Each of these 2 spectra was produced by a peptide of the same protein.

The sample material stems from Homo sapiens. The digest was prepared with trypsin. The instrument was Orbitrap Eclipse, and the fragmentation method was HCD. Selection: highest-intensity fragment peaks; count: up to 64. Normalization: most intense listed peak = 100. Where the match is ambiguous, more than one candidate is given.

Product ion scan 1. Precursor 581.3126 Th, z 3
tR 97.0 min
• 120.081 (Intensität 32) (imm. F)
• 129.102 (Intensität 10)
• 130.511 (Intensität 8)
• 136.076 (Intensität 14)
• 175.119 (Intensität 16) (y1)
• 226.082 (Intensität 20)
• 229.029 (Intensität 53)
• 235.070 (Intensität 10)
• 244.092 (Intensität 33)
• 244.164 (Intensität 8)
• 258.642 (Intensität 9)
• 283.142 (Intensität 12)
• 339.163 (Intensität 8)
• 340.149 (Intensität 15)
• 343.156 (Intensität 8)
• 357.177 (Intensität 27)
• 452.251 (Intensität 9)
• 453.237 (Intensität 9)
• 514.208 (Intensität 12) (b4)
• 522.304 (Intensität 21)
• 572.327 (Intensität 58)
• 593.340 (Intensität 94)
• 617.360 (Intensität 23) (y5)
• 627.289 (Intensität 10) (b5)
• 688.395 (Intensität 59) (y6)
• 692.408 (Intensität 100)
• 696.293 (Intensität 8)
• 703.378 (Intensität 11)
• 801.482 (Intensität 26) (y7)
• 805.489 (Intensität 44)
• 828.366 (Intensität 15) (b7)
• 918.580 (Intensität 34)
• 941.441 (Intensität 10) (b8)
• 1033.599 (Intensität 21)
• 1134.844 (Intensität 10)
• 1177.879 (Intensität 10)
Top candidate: HFNDISNLIASEIIR 99%
Looks chimeric with: QDLLVASLFR [z=2] - b2 244.092 | b3 357.177 | y4 522.304 | y5 593.340 | y6 692.408 | y7 805.489 | y8 918.580 | y9 1033.599

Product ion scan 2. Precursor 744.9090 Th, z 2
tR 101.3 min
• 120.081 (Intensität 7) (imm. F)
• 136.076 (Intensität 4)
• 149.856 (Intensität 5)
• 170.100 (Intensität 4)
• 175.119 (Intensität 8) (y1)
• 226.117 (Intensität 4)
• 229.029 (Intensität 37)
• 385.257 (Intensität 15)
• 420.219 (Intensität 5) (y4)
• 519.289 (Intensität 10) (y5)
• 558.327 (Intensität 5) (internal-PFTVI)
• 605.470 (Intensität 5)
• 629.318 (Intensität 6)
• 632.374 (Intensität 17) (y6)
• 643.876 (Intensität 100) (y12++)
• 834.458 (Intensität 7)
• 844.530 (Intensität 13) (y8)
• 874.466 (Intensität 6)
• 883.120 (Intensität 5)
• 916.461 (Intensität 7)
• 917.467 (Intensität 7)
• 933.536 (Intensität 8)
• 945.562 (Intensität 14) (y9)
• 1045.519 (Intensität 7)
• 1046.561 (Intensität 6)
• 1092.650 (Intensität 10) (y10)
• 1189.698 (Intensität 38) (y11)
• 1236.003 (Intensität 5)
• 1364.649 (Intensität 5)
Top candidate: DSPPFTVILVASSR 99%

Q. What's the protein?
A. Ras-specific guanine nucleotide-releasing factor 1 (RASGRF1, Q13972).

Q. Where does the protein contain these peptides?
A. DSPPFTVILVASSR (556-569), HFNDISNLIASEIIR (1085-1099).

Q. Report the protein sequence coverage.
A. In residues: 29 of 1273, or 2%.